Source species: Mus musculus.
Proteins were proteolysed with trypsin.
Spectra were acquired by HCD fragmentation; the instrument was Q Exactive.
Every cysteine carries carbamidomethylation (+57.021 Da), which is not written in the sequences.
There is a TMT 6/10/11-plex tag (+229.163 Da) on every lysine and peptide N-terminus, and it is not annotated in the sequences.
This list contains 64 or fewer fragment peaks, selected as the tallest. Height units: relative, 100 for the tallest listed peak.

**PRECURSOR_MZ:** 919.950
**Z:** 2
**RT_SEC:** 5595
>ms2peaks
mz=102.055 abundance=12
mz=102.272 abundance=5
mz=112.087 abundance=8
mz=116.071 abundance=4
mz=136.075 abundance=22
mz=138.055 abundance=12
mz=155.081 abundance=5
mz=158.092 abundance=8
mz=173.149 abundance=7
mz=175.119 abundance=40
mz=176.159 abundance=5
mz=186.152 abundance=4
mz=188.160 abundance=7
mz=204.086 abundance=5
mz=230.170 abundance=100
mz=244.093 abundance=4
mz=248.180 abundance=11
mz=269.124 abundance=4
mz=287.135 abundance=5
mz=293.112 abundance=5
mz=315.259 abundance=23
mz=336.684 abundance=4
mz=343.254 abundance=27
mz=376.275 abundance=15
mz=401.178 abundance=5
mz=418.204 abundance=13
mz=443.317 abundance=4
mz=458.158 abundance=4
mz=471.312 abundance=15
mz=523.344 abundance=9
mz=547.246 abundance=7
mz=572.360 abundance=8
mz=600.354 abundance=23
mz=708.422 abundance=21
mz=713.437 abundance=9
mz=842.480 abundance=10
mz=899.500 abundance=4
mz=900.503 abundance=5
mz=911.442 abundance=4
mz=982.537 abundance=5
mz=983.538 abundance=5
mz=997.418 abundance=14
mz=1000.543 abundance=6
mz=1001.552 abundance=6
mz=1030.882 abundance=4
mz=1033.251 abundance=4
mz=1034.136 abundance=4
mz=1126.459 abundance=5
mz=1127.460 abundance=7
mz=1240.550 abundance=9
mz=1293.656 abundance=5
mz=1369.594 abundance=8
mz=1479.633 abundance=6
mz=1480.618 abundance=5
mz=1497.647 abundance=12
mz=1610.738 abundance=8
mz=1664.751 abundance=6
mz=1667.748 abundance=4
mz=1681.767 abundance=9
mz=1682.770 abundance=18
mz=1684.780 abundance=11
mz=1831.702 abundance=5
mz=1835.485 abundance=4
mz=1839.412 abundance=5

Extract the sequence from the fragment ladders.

The uncharged mass of the precursor at m/z 919.950 (2+) is 1837.885 Da.

Here is the y series, read from the C-terminus and starting from water plus a proton (19.018):
y1 175.119: +156.101 = R
y3 418.204: +243.085 = possibly D + Q, or E + N, or G + W
y4 547.246: +129.042 = E
y 997.418: +450.172 = residues not identified by this step
y 1126.459: +129.041 = E
How far from the last y ion to MH+? 712.43 = residues not identified by this step

The b series is read from the N-terminus and starts from a proton (1.007):
b1 343.254: +342.247 = L/I with the terminal +229.16
b2 471.312: +128.058 = Q
b3 600.354: +129.042 = E
b4 713.437: +113.083 = L/I
b5 842.480: +129.043 = E
b6 899.500: +57.020 = G
b7 1000.543: +101.043 = T

From b 1000.543, y 547.246 and the neutral mass: 292.11 = possibly E + Y

Reading, N- to C-terminus: LQELEGT[292.11]E[243.085]R (unresolved stretches are given as masses). L = Leu or Ile.

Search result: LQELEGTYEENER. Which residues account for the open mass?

292.11 = YE (calculated 292.106)
243.085 = NE (calculated 243.086)
Its calculated mass is 1837.890 Da, and the precursor gives 1837.885.

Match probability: 0.99
Annotated peaks: 175.119 [y1], 418.204 [y3], 547.246 [y4], 997.418 [y8], 1126.459 [y9], 343.254 [b1], 471.312 [b2], 600.354 [b3], 713.437 [b4], 842.480 [b5], 899.500 [b6], 1000.543 [b7], 158.092 [y1-NH3], 287.135 [y2-NH3], 401.178 [y3-NH3], 982.537 [b7-H2O], 315.259 [a1], 443.317 [a2], 572.360 [a3], 911.442 [precursor-NH3 2+], 244.093 [int EN], 293.112 [int YE], 102.055 [immonium E], 112.087 [immonium R-NH3], 136.075 [immonium Y], 230.170 [tag ion], 900.503 [b6 isotope], 983.538 [b7-H2O isotope], 1001.552 [b7 isotope], 1127.460 [y9 isotope]